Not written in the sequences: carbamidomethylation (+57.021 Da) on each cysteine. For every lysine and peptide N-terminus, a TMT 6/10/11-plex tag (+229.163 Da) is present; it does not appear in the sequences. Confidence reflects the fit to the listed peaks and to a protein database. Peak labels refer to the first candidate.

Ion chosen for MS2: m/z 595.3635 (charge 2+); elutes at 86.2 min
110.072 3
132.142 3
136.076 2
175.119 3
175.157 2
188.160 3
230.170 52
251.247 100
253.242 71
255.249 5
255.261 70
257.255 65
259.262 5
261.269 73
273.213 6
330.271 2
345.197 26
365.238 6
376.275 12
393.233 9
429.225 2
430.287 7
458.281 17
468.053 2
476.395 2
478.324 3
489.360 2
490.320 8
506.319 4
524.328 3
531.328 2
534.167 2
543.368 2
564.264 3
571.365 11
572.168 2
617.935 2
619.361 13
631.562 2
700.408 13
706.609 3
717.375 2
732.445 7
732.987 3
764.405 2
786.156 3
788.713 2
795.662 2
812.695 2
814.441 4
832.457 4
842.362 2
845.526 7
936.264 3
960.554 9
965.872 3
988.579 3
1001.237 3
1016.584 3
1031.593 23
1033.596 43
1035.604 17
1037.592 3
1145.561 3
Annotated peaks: 230.170 = tag ion, 345.197 = b1, 376.275 = y1, 430.287 = a2, 458.281 = b2, 490.320 = y3, 543.368 = a3, 571.365 = b3, 619.361 = y4, 700.408 = b4, 732.445 = y5, 845.526 = y6
Putative IDs:
1) DLLEGGK (95%)
Modified residues: only the fixed ones; Mass error: +0.4 ppm; Share of listed intensity explained: 23%; Source protein: Cilia- and flagella-associated protein 46 (MGAL_10B045638, A0A8B6CHP5); Taxon: Mytilus galloprovincialis

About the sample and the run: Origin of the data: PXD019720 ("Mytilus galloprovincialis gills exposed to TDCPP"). The sample material stems from Mytilus galloprovincialis. Digestion was done with trypsin. Data acquired on LTQ Orbitrap Elite.